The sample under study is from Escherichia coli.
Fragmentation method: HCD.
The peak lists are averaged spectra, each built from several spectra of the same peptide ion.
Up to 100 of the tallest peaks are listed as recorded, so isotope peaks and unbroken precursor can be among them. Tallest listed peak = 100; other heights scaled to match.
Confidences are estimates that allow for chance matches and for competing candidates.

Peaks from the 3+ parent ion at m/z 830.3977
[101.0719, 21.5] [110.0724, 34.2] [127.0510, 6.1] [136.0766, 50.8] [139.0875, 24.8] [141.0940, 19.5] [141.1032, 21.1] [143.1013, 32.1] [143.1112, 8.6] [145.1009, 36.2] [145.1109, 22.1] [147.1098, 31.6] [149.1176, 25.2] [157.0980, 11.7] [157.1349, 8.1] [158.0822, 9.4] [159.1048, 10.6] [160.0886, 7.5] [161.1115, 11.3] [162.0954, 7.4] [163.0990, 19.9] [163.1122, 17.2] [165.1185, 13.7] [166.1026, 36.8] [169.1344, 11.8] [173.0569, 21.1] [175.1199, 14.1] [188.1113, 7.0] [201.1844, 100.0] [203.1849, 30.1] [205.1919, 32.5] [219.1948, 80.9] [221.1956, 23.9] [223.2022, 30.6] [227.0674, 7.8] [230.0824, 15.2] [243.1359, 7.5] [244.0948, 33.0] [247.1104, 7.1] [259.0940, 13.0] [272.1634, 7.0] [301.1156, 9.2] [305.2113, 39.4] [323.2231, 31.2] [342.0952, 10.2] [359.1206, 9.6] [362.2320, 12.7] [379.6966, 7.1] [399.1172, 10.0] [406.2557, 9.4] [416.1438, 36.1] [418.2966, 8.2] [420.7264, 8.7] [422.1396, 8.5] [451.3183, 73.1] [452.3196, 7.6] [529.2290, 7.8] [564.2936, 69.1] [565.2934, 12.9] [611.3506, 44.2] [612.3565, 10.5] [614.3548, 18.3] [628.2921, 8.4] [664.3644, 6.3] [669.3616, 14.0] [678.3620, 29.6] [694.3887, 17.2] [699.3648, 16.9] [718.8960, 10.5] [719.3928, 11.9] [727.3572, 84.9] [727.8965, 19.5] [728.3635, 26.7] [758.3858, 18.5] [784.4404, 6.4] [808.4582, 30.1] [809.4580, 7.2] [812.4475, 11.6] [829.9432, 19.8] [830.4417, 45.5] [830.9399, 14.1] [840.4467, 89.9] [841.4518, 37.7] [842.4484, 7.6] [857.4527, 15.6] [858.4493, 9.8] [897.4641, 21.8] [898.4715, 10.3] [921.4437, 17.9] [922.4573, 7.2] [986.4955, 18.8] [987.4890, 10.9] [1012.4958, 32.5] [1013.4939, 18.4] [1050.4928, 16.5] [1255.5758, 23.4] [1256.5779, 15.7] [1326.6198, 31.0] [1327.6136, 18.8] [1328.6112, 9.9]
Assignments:
* 840.45 = b5
* 727.36 = b4
* 451.32 = y1
* 564.29 = b3
* 136.08 = Imm-Y
* 611.35 = y2
* 305.21 = whole tag
* 841.45 = b5 13C
* 416.14 = int(GDQD)
* 1012.50 = b7
* 1326.62 = b10
* 728.36 = b4 13C
* 1255.58 = b9
* 897.46 = b6
* 101.07 = Imm-Q
* 986.50 = y5-CH4SO
* 1327.61 = b10 13C
* 758.39 = y3
* 1013.49 = b7 13C
* 921.44 = y4
* 694.39 = y3-CH4SO
* 699.36 = a4
* 1050.49 = y5
* 1256.58 = b9 13C
* 857.45 = y4-CH4SO
* 565.29 = b3 13C
* 362.23 = b1
* 812.45 = a5
* 987.49 = y5-CH4SO 13C
* 612.36 = y2 13C
* 898.47 = b6 13C
* 1328.61 = b10 13C2
* 858.45 = y4-CH4SO 13C
* 359.12 = int(DQD)
* 301.12 = int(GDQ)
* 452.32 = y1 13C
* 842.45 = b5 13C2
* 922.46 = y4 13C
* 379.70 = y3++
Best match: [+304.2054]-GSDYIGDQDAIEYM[+15.9949]C[+57.0215]K[+304.2054] (very high)
PTMs: an iTRAQ 8-plex tag on the N-terminus, oxidation on M14, carbamidomethylation on C15 and an iTRAQ 8-plex tag on K16 | Monoisotopic mass: 2488.1712 Da | Matched intensity: 45%